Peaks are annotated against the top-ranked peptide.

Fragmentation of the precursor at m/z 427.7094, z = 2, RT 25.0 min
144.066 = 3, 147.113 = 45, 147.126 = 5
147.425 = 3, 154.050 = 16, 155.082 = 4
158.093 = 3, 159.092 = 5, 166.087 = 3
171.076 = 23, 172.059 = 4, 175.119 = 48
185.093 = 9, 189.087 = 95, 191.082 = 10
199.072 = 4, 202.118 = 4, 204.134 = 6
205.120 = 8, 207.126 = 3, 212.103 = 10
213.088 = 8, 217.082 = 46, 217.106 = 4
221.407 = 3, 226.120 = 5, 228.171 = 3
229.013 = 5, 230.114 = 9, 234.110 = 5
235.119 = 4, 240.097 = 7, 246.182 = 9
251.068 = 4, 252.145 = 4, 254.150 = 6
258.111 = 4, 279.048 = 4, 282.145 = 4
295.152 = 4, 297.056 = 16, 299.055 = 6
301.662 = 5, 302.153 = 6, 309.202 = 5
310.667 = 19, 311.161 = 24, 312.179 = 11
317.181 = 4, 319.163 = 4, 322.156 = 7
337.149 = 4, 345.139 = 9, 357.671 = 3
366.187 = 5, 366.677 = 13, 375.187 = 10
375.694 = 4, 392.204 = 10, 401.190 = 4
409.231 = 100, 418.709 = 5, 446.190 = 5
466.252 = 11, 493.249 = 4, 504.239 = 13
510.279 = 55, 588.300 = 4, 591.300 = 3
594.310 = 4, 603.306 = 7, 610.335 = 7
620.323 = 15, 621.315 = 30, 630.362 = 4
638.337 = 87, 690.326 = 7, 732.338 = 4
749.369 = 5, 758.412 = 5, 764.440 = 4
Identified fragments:
175.119  y1 +R
312.179  y2 +H
409.231  y3 +P
510.279  y4 +T
638.337  y5 +Q
217.082  b2 +SE
345.139  b3 +Q
446.190  b4 +T
158.093  y1-NH3
295.152  y2-NH3
392.204  y3-NH3
493.249  y4-NH3
620.323  y5-H2O
621.315  y5-NH3
310.667  y5-H2O²⁺
311.161  y5-NH3²⁺
749.369  y6-H2O
375.187  y6-H2O²⁺
199.072  b2-H2O
189.087  a2
202.118  internal-QT-CO
207.126  internal-PH-CO
212.103  internal-QT-H2O
230.114  internal-QT
235.119  internal-PH
240.097  internal-EQ-H2O
258.111  internal-EQ
Sequence: SEQTPHR
Est. probability: 0.98
Other possibilities: none found
Elemental formula: C34H55N13O13
Monoisotopic mass: 853.4042 Da
Explained intensity: 63%
Observed mass: 853.404 Da
Peptide ends: one end was not made by the enzyme
Stretches of unproven order: S1-E2

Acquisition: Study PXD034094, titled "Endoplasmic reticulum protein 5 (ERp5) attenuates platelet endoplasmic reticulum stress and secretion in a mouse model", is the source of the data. The biological material was derived from Mus musculus. Conditions of this sample: genotype: wild type; material: platelet releasate; treatment: thrombin 0.5 U/ml; time: 5 min; sex: male. Digested with trypsin. Tandem mass spectra were obtained on Q Exactive HF by means of HCD fragmentation.